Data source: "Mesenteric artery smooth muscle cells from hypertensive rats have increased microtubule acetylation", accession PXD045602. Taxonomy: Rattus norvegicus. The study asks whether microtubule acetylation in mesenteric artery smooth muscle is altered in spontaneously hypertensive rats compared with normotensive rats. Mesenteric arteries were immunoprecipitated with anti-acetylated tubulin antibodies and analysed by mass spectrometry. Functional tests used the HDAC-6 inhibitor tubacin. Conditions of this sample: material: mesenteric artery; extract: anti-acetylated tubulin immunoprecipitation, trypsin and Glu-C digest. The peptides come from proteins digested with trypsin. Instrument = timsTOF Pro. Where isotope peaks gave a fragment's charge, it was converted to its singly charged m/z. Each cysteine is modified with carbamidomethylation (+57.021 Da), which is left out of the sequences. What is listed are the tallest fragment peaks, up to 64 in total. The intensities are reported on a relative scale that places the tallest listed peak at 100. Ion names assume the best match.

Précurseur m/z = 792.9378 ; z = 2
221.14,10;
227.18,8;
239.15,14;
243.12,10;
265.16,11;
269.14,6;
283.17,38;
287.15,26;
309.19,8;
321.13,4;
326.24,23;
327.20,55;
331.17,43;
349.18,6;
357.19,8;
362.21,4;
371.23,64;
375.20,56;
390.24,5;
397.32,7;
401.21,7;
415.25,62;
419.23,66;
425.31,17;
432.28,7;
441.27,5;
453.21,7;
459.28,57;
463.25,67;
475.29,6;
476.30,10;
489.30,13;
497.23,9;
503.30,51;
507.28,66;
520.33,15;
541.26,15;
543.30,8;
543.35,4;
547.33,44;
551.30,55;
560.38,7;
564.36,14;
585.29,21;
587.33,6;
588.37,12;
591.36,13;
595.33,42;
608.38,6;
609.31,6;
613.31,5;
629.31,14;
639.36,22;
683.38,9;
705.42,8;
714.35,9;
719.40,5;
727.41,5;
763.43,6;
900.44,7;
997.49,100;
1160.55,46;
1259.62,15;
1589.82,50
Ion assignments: 227.18 = b2, 326.24 = b3, 397.32 = a4, 425.31 = b4, 560.38 = a5, 588.37 = b5, 613.31 = y4, 714.35 = y5, 900.44 = y6, 997.49 = y7, 1160.55 = y8, 1259.62 = y9
Possible sequences:
1. LLVVYPWTQRYF 0.90
Modifications: none
Mass error: +6.9 ppm
Matched intensity: 18%
Cleavages seen: 7 of 11
Precursor neutral mass: 1583.861 Da
Specificity: one end was not made by the enzyme
Residues the ladder does not order: Q9-F12